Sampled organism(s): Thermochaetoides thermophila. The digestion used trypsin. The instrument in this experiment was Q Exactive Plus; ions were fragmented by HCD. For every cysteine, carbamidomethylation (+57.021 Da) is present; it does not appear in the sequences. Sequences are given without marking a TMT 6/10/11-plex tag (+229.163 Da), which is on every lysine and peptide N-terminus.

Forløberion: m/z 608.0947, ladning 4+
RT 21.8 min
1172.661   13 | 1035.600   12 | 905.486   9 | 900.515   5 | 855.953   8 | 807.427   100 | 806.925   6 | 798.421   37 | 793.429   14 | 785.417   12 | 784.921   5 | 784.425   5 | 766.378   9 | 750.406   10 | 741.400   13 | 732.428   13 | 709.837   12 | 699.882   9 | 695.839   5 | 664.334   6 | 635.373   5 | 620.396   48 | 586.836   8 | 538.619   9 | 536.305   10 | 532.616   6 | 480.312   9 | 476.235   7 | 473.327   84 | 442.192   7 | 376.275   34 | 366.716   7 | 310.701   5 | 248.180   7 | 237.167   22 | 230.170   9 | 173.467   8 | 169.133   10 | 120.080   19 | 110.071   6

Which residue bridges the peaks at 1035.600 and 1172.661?
The residue matching the gap of 137.061 is histidine (H), residue mass 137.059.

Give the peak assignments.
376.275 y(1), 473.327 y(2), 237.167 y(2) 2+, 620.396 y(3), 310.701 y(3) 2+, 480.312 b(2), 1035.600 b(7), 1172.661 b(8), 586.836 b(8) 2+, 699.882 b(10) 2+, 750.406 b(11) 2+, 807.427 b(12) 2+, 538.619 b(12) 3+, 855.953 b(13) 2+, 905.486 b(14) 2+, 741.400 b(11)-H2O 2+, 798.421 b(12)-H2O 2+, 442.192 internal PETN, 110.071 imm H, 120.080 imm F, 230.170 tag ion

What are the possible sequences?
{"LHIVEVDHPETNPVFPK": 0.99}

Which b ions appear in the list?
b2, b7, b8, b10, b11, b12, b13 and b14.

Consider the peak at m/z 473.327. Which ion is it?
The peak at m/z 473.327 is assigned to y(2), which represents the last 2 residues (PK), charge 1+.

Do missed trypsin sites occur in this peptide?
None present.